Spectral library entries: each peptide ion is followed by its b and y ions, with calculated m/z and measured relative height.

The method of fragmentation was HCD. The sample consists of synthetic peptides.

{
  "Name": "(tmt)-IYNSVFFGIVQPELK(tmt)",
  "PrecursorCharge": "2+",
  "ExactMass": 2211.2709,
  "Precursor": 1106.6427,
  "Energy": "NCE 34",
  "peaks": [[343.254, 50, "b_1"], [376.276, 42, "y_1"], [489.360, 27, "y_2"], [506.318, 17, "b_2"], [618.402, 3, "y_3"], [620.361, 17, "b_3"], [707.393, 25, "b_4"], [715.455, 100, "y_4"], [806.461, 37, "b_5"], [843.514, 21, "y_5"], [942.582, 23, "y_6"], [953.529, 28, "b_6"], [1055.666, 5, "y_7"], [1100.598, 17, "b_7"], [1112.688, 18, "y_8"], [1157.619, 14, "b_8"], [1259.756, 10, "y_9"], [1270.703, 16, "b_9"], [1369.772, 9, "b_10"], [1406.824, 9, "y_10"], [1497.830, 9, "b_11"], [1505.893, 1, "y_11"], [1592.925, 2, "y_12"]]
}

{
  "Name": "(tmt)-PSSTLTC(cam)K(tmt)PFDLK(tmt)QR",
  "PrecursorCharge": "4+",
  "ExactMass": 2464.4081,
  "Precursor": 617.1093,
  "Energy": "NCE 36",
  "peaks": [[175.119, 25, "y_1"], [387.263, 100, "y_4^2"], [566.837, 12, "y_7^2"], [584.339, 12, "y_10^3"], [602.335, 38, "b_4"], [667.381, 19, "b_8^2"], [715.419, 12, "b_5"], [721.753, 6, "b_13^3"], [764.439, 25, "b_14^3"], [825.482, 6, "y_9^2"], [846.955, 62, "b_11^2"], [876.006, 12, "y_10^2"], [1070.103, 6, "y_14^2"], [1132.668, 12, "y_7"]]
}

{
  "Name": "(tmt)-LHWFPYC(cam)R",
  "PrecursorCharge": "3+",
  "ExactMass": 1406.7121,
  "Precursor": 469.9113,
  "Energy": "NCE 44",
  "peaks": [[175.119, 21, "y_1"], [240.660, 7, "b_2^2"], [298.136, 4, "y_4^2"], [333.700, 9, "b_3^2"], [335.150, 12, "y_2"], [343.254, 100, "b_1"], [480.313, 100, "b_2"], [498.213, 18, "y_3"], [595.266, 60, "y_4"], [666.393, 2, "b_3"], [742.334, 9, "y_5"], [928.413, 1, "y_6"]]
}

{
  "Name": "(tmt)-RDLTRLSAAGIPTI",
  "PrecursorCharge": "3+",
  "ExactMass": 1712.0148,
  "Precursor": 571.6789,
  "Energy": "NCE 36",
  "peaks": [[132.102, 7, "y_1"], [233.150, 11, "y_2"], [330.202, 23, "y_3"], [386.271, 2, "b_1"], [436.269, 1, "b_5^2"], [501.298, 4, "b_2"], [607.364, 4, "b_9^2"], [614.382, 2, "b_3"], [635.875, 100, "b_10^2"], [692.417, 75, "b_11^2"], [791.467, 6, "b_13^2"]]
}

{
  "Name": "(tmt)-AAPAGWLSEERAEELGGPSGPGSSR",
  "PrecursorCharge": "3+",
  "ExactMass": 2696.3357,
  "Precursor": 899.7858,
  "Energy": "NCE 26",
  "peaks": [[175.119, 14, "y_1"], [301.207, 29, "b_1"], [372.244, 71, "b_2"], [699.372, 29, "b_11^2"], [728.861, 43, "y_15^2"], [793.382, 100, "y_16^2"], [799.412, 57, "b_13^2"], [858.406, 29, "y_10"], [863.934, 71, "b_14^2"], [920.476, 29, "b_15^2"], [948.986, 14, "b_16^2"], [971.490, 29, "y_11"], [977.497, 29, "b_17^2"], [1098.050, 14, "b_20^2"], [1100.533, 14, "y_12"], [1112.594, 43, "b_9"], [1163.557, 86, "y_23^2"], [1199.075, 29, "y_24^2"]]
}

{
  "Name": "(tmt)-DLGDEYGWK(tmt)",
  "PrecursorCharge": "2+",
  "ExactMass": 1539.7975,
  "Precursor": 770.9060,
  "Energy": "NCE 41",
  "peaks": [[345.197, 100, "b_1"], [376.276, 59, "y_1"], [458.281, 18, "b_2"], [515.303, 13, "b_3"], [562.355, 22, "y_2"], [619.377, 43, "y_3"], [630.330, 93, "b_4"], [759.372, 49, "b_5"], [782.440, 23, "y_4"], [911.482, 23, "y_5"], [922.436, 21, "b_6"], [979.457, 29, "b_7"], [1026.509, 5, "y_6"], [1083.531, 14, "y_7"], [1165.536, 7, "b_8"], [1196.615, 16, "y_8"]]
}

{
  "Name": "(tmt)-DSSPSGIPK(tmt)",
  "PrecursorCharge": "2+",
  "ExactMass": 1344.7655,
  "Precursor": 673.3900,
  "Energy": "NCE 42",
  "peaks": [[345.197, 22, "b_1"], [376.276, 11, "y_1"], [432.229, 16, "b_2"], [473.328, 100, "y_2"], [519.261, 22, "b_3"], [586.413, 3, "y_3"], [643.434, 3, "y_4"], [703.346, 6, "b_5"], [730.466, 2, "y_5"], [760.367, 33, "b_6"], [827.519, 8, "y_6"], [873.452, 18, "b_7"], [914.551, 1, "y_7"], [1001.583, 2, "y_8"]]
}

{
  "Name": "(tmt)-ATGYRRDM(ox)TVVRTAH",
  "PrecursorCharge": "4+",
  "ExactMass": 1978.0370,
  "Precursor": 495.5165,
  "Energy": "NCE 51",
  "peaks": [[156.077, 100, "y_1"], [227.114, 17, "y_2"], [292.169, 2, "y_5^2"], [301.207, 31, "b_1"], [312.186, 12, "b_6^3"], [328.162, 7, "y_3"], [341.703, 4, "y_6^2"], [350.528, 23, "b_7^3"], [389.724, 11, "b_5^2"], [402.255, 16, "b_2"], [433.222, 4, "b_9^3"], [459.276, 40, "b_3"], [467.775, 7, "b_6^2"], [484.263, 5, "y_4"], [525.288, 5, "b_7^2"], [583.331, 12, "y_5"], [622.340, 17, "b_4"], [682.399, 19, "y_6"], [778.441, 4, "b_5"], [783.447, 6, "y_7"]]
}

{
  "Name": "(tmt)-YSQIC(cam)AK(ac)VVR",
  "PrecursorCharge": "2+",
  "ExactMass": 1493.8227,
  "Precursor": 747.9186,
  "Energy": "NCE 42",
  "peaks": [[175.119, 100, "y_1"], [274.187, 15, "y_2"], [373.256, 12, "y_3"], [393.234, 44, "b_1"], [480.266, 26, "b_2"], [543.361, 9, "y_4"], [608.324, 64, "b_3"], [614.398, 13, "y_5"], [721.408, 33, "b_4"], [774.429, 18, "y_6"], [881.439, 29, "b_5"], [887.513, 11, "y_7"], [952.476, 21, "b_6"], [1015.572, 9, "y_8"], [1102.604, 28, "y_9"], [1122.582, 14, "b_7"], [1221.650, 2, "b_8"], [1320.718, 5, "b_9"]]
}

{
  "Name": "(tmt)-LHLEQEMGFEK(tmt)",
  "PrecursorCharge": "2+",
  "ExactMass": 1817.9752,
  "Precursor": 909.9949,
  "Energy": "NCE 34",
  "peaks": [[343.254, 79, "b_1"], [376.276, 100, "y_1"], [480.313, 72, "b_2"], [505.318, 31, "y_2"], [593.397, 41, "b_3"], [709.408, 38, "y_4"], [722.440, 41, "b_4"], [738.871, 31, "y_10^2"], [840.449, 62, "y_5"], [850.498, 21, "b_5"], [969.491, 24, "y_6"], [979.541, 34, "b_6"], [1097.550, 31, "y_7"], [1226.592, 34, "y_8"], [1339.677, 34, "y_9"], [1476.735, 24, "y_10"]]
}

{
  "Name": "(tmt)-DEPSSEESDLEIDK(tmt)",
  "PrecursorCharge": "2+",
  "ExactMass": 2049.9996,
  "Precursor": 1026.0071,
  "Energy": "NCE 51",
  "peaks": [[345.197, 100, "b_1"], [376.276, 32, "y_1"], [474.240, 29, "b_2"], [491.303, 6, "y_2"], [571.292, 5, "b_3"], [604.387, 3, "y_3"], [658.325, 5, "b_4"], [733.429, 1, "y_4"], [745.357, 3, "b_5"], [874.399, 2, "b_6"], [1003.442, 1, "b_7"], [1205.501, 3, "b_9"]]
}

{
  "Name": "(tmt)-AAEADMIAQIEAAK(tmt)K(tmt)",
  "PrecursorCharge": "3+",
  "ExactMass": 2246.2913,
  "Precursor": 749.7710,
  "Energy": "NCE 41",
  "peaks": [[301.207, 33, "b_1"], [367.270, 4, "y_2^2"], [372.244, 22, "b_2"], [376.276, 35, "y_1"], [402.789, 5, "y_3^2"], [438.308, 19, "y_4^2"], [501.287, 31, "b_3"], [502.829, 9, "y_5^2"], [559.371, 7, "y_6^2"], [572.324, 12, "b_4"], [623.400, 4, "y_7^2"], [658.919, 7, "y_8^2"], [687.351, 100, "b_5"], [715.461, 2, "y_9^2"], [733.534, 11, "y_2"], [780.981, 2, "y_10^2"], [804.571, 10, "y_3"], [818.392, 59, "b_6"], [875.608, 13, "y_4"], [931.476, 16, "b_7"], [936.519, 1, "b_14^2"], [1002.513, 14, "b_8"], [1004.650, 15, "y_5"], [1117.734, 7, "y_6"], [1130.571, 6, "b_9"], [1243.655, 1, "b_10"], [1245.793, 3, "y_7"], [1316.830, 4, "y_8"], [1372.698, 1, "b_11"]]
}

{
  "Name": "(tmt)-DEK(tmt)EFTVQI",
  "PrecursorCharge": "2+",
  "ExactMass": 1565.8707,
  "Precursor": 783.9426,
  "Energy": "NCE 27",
  "peaks": [[260.160, 8, "y_2"], [345.197, 8, "b_1"], [359.229, 2, "y_3"], [474.240, 4, "b_2"], [480.774, 9, "b_4^2"], [554.308, 8, "b_5^2"], [604.832, 22, "b_6^2"], [654.366, 61, "b_7^2"], [718.395, 100, "b_8^2"], [960.540, 2, "b_4"], [1093.646, 2, "y_7"], [1107.609, 2, "b_5"], [1208.656, 3, "b_6"], [1222.688, 3, "y_8"], [1307.725, 5, "b_7"]]
}